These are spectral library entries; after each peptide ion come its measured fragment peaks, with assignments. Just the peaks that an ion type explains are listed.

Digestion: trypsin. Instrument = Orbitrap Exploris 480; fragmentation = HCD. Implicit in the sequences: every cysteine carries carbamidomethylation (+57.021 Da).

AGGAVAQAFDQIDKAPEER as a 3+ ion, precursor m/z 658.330
(120.0807, 44) [immonium F], (129.0658, 32) [b2+], (143.1178, 21) [int AV-CO], (171.1127, 19) [int AV], (175.1189, 45) [y1+], (186.0872, 97) [b3+], (200.1030, 38) [int AQ], (228.1345, 13) [int GAV], (229.1299, 63) [a4+], (244.0926, 14) [int DQ]
(257.1248, 94) [b4+], (271.1405, 22) [int AQA], (285.1559, 22) [int GGAV], (299.1716, 16) [int VAQ], (304.1617, 35) [y2+], (328.1979, 34) [a5+], (356.1927, 25) [b5+], (462.1987, 14) [int QAFD], (530.2570, 72) [y4+], (534.7720, 13) [y9-NH3++]
(600.7963, 16) [y10++], (601.2946, 56) [y5+], (674.3300, 30) [y11++], (709.8490, 56) [y12++], (729.3883, 49) [y6+], (764.8724, 15) [y13-H2O++], (765.3670, 46) [y13-NH3++], (773.8779, 25) [y13++], (809.3963, 100) [y14++], (844.4150, 61) [y7+]
(858.9302, 30) [y15++], (957.4996, 31) [y8+], (1085.5583, 24) [y9+], (1200.5858, 36) [y10+], (1347.6537, 24) [y11+], (1418.6892, 18) [y12+]
Estimated confidence: very strong, 99%

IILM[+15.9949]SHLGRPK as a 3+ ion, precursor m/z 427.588
(110.0713, 59) [immonium H], (129.1022, 100) [y1-H2O+], (130.0863, 22) [y1-NH3+], (147.1127, 26) [y1+], (199.1807, 27) [a2+], (354.2198, 7) [y6++], (439.2533, 7) [y8-CH4SO++], (457.2891, 11) [y4+], (471.2529, 8) [y8++], (495.7960, 18) [y9-CH4SO++]
(527.7948, 18) [y9++], (570.3745, 12) [y5+], (794.4625, 15) [y7+]
Estimated confidence: very strong, 99%

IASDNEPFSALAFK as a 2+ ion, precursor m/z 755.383
(120.0807, 13) [immonium F], (129.1021, 11) [y1-H2O+], (130.0862, 5) [y1-NH3+], (147.1127, 15) [y1+], (157.1334, 35) [a2+], (159.0763, 5) [int AS], (185.1285, 37) [b2+], (203.0661, 5) [int SD], (217.1354, 7) [int PF-CO], (230.0776, 4) [int DN]
(244.0931, 11) [int NE], (245.1289, 5) [int PF], (272.1609, 6) [b3+], (294.1813, 15) [y2+], (317.1095, 9) [int SDN], (332.1602, 6) [int PFS], (365.2184, 17) [y3+], (387.1870, 4) [b4+], (388.1460, 5) [int ASDN], (403.1979, 9) [int PFSA]
(440.7504, 7) [y8++], (446.1514, 9) [int SDNE], (478.3021, 13) [y4+], (484.2037, 5) [b5-NH3+], (516.2819, 9) [int PFSAL], (549.3384, 9) [y5+], (587.3179, 14) [int PFSALA], (630.2718, 5) [b6+], (636.3718, 15) [y6+], (783.4391, 8) [y7+]
(880.4918, 100) [y8+], (991.5236, 6) [y9-H2O+], (1009.5347, 11) [y9+], (1123.5780, 11) [y10+], (1238.6030, 7) [y11+], (1325.6355, 20) [y12+], (1396.6736, 8) [y13+]
Estimated confidence: very strong, 99%

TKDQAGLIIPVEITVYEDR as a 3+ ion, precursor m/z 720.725
(136.0755, 18) [immonium Y], (169.1334, 54) [int PV-CO], (173.1284, 8) [int TV-CO], (175.1189, 35) [y1+], (197.1284, 39) [int PV], (199.1804, 6) [int LI-CO], (201.1234, 13) [int TV], (215.1391, 14) [int IT], (227.1756, 5) [int LI], (229.1184, 7) [int VE]
(243.1344, 11) [int EI], (244.1286, 6) [int KD], (290.1461, 16) [y2+], (326.1709, 55) [int PVE], (392.1816, 10) [int VYE], (419.1886, 9) [y3+], (439.2558, 10) [int IPVE], (540.3024, 5) [int PVEIT], (544.2720, 5) [b5+], (582.2513, 55) [y4+]
(601.2924, 7) [b6+], (610.8105, 16) [y10++], (681.3196, 39) [y5+], (686.3860, 6) [a7+], (696.3683, 9) [b7-H2O+], (697.3579, 8) [b7-NH3+], (714.3775, 54) [b7+], (782.3666, 79) [y6+], (799.4686, 10) [a8+], (809.4517, 11) [b8-H2O+]
(827.4616, 72) [b8+], (895.4490, 42) [y7+], (912.5538, 6) [a9+], (922.5362, 7) [b9-H2O+], (923.5239, 6) [b9-NH3+], (940.5456, 51) [b9+], (1006.4820, 7) [y8-H2O+], (1024.4932, 77) [y8+], (1123.5627, 24) [y9+], (1220.6150, 100) [y10+]
(1265.7089, 7) [b12+]
Estimated confidence: very strong, 98%